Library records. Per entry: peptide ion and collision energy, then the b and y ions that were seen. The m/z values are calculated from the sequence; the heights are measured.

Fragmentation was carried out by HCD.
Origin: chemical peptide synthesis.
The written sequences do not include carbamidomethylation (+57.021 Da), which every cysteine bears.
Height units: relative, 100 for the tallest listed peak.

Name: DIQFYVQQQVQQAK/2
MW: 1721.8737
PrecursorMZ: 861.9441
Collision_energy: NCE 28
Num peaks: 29
147.113 11 y1
218.150 20 y2
229.118 34 b2
346.208 20 y3
357.177 100 b3
474.267 32 y4
479.259 2 y8(2+)
504.245 51 b4
528.793 2 y9(2+)
573.336 21 y5
610.325 2 y10(2+)
667.309 23 b5
683.859 3 y11(2+)
701.394 20 y6
747.889 4 y12(2+)
766.377 13 b6
829.453 26 y7
894.436 3 b7
957.511 47 y8
1022.494 4 b8
1056.580 47 y9
1150.553 3 b9
1219.643 40 y10
1249.621 3 b10
1366.711 27 y11
1377.680 1 b11
1494.770 2 y12
1505.738 1 b12
1576.775 1 b13

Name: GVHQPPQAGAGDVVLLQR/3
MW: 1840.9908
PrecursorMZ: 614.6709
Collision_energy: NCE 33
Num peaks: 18
157.097 13 b2
175.119 81 y1
294.156 12 b3
303.178 13 y2
416.262 39 y3
422.215 37 b4
436.722 22 b9(2+)
472.241 17 b10(2+)
519.267 26 b5
529.346 65 y4
616.320 18 b6
628.414 99 y5
727.482 31 y6
744.379 22 b7
815.416 100 b8
899.531 63 y8
1027.589 38 y10
1098.627 20 y11

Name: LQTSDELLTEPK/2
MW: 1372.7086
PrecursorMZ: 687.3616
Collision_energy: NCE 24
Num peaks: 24
147.113 1 y1
242.150 59 b2
244.166 14 y2
343.198 9 b3
373.208 5 y3
430.230 1 b4
472.750 1 y8(2+)
474.256 8 y4
516.266 1 y9(2+)
545.257 1 b5
566.790 2 y10(2+)
587.340 7 y5
630.820 8 y11(2+)
674.299 1 b6
700.424 5 y6
787.383 2 b7
829.467 5 y7
900.467 2 b8
944.494 7 y8
1001.515 1 b9
1031.526 20 y9
1130.558 1 b10
1132.573 100 y10
1260.632 1 y11

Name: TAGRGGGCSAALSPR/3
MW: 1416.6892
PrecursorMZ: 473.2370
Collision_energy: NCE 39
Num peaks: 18
173.092 27 b2
175.119 37 y1
272.172 25 y2
359.158 3 b8(2+)
359.204 53 y3
386.215 4 b4
472.288 74 y4
500.258 3 b6
543.325 100 y5
557.279 16 b7
614.362 30 y6
623.309 40 y13(2+)
658.828 23 y14(2+)
701.394 20 y7
717.310 10 b8
804.342 11 b9
875.379 6 b10
946.416 6 b11

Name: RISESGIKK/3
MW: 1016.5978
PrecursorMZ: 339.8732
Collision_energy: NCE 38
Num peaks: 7
147.113 100 y1
270.192 43 b2
275.208 50 y2
357.224 54 b3
388.292 10 y3
445.313 17 y4
486.267 30 b4

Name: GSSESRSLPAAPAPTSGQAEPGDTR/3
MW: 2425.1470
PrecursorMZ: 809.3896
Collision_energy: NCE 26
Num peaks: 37
175.119 5 y1
276.167 38 y2
402.696 1 b8(2+)
448.215 2 y4
451.222 4 b9(2+)
465.717 4 y9(2+)
486.741 11 b10(2+)
522.259 27 b11(2+)
545.268 49 y5
570.786 25 b12(2+)
604.269 2 b6
606.304 14 b13(2+)
608.284 100 y12(2+)
643.802 3 y13(2+)
654.831 2 b14(2+)
674.310 18 y6
692.329 54 y14(2+)
705.355 2 b15(2+)
727.847 11 y15(2+)
745.348 21 y7
777.381 4 b17(2+)
804.385 33 b8
811.892 11 y17(2+)
841.411 3 b18(2+)
873.406 7 y8
876.929 3 b19(2+)
901.437 2 b9
930.428 20 y9
941.451 7 b20(2+)
972.474 18 b10
1017.460 16 y10
1043.512 90 b11
1118.507 9 y11
1211.601 50 b13
1215.560 49 y12
1286.597 7 y13
1383.650 14 y14

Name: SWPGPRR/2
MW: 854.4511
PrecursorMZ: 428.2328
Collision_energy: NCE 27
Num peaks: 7
175.119 11 y1
274.119 19 b2
291.677 100 y5(2+)
384.717 8 y6(2+)
485.294 5 y4
582.347 41 y5
681.347 4 b6

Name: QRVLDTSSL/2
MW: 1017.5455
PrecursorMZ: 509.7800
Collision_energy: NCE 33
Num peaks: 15
132.102 73 y1
219.134 100 y2
249.163 2 b4(2+)
285.167 10 b2
306.166 4 y3
306.677 6 b5(2+)
357.201 7 b6(2+)
384.235 7 b3
400.717 2 b7(2+)
407.214 2 y4
497.319 20 b4
612.346 83 b5
713.394 41 b6
800.426 57 b7
887.458 41 b8

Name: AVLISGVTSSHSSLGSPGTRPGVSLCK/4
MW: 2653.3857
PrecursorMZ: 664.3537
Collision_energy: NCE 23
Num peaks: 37
147.113 1 y1
171.113 23 b2
284.197 31 b3
307.143 1 y2
391.213 1 y11(3+)
397.281 7 b4
420.224 1 y12(3+)
420.228 1 y3
484.313 4 b5
507.260 1 y4
541.334 1 b6
580.633 1 y17(3+)
586.316 3 y11(2+)
609.644 1 y18(3+)
629.832 1 y12(2+)
638.655 3 y19(3+)
640.403 1 b7
658.343 5 y13(2+)
664.688 9 b21(3+)
672.337 9 y20(3+)
705.360 4 y21(3+)
714.885 1 y14(2+)
724.367 28 y22(3+)
742.391 1 b16(2+)
753.378 100 y23(3+)
758.401 1 y15(2+)
760.402 1 y7
791.073 44 y24(3+)
801.917 2 y16(2+)
828.767 44 y25(3+)
861.790 1 y26(3+)
870.446 1 y17(2+)
913.963 1 y18(2+)
957.479 1 y19(2+)
1008.002 2 y20(2+)
1086.047 1 y22(2+)
1129.563 1 y23(2+)

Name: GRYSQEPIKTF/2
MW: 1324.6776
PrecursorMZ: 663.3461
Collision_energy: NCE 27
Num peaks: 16
166.086 5 y1
214.130 2 b2
267.134 17 y2
361.167 3 b6(2+)
395.229 24 y3
409.693 15 b7(2+)
466.235 2 b8(2+)
530.283 6 b9(2+)
580.807 66 b10(2+)
592.284 6 b5
605.366 9 y5
721.326 43 b6
818.379 3 b7
931.463 100 b8
949.499 3 y8
1059.558 32 b9

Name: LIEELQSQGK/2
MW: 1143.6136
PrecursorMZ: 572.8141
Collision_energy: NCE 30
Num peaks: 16
147.113 15 y1
204.134 9 y2
227.175 39 b2
330.687 2 y6(2+)
332.193 6 y3
356.218 7 b3
419.225 25 y4
459.730 3 y8(2+)
485.261 10 b4
516.272 4 y9(2+)
547.283 18 y5
598.345 3 b5
660.367 21 y6
789.410 29 y7
918.453 100 y8
1031.537 8 y9

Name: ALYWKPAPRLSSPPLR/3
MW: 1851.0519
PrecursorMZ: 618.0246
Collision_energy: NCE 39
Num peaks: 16
175.119 38 y1
185.128 12 b2
348.192 5 b3
380.213 1 b6(2+)
482.309 6 y4
511.809 9 y9(2+)
547.327 3 y10(2+)
569.341 3 y5
595.854 100 y11(2+)
656.373 6 y6
659.901 38 y12(2+)
662.366 1 b5
685.883 1 b12(2+)
752.941 31 y13(2+)
769.457 5 y7
834.473 25 y14(2+)

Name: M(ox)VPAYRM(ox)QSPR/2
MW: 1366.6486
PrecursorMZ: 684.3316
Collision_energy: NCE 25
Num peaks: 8
175.119 50 y1
247.111 100 b2
272.172 34 y2
359.204 42 y3
561.280 91 y9(2+)
634.298 39 y5
1009.459 39 b8
1096.491 37 b9